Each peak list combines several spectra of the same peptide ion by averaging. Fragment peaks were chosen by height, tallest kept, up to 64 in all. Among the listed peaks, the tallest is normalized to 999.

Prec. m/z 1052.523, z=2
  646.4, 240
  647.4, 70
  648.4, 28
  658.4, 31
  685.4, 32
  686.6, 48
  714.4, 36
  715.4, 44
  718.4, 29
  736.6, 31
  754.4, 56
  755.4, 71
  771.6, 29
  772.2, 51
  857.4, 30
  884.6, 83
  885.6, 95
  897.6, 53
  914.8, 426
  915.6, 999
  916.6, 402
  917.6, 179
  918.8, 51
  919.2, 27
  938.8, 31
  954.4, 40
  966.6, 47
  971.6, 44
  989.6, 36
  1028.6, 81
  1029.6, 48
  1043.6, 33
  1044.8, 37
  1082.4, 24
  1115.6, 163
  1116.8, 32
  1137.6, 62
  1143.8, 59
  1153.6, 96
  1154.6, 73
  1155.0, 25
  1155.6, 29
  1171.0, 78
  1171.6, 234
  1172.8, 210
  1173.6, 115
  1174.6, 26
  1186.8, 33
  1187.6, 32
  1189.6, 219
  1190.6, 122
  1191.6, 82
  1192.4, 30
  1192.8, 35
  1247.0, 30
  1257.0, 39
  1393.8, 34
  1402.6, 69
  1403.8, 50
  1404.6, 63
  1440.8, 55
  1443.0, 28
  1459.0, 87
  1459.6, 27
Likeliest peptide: AFNQAGISEASIPTAPLEC(cam)K 0.90
Molecular formula: C91H146N24O31S; Residues the ladder does not order: A1-S8, E9-A10, P13-A15, P16-K20
Ions assigned: y5 (646.4); y8 (915.6); y9 (1028.6); y10 (1115.6); y12++ (658.4); b10 (989.6); b12 (1189.6); b7-NH3 (685.4); b10-H2O (971.6); b12-H2O (1171.6); b15-H2O (1440.8); precursor-H2O++ (1043.6); y5 13C (647.4); y8 13C (916.6); y9 13C (1029.6); b12 13C (1190.6)

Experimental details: Derived from Danio rerio. Note that fragmentation was by CID. The fragment scans are low resolution (about ±0.5 m/z).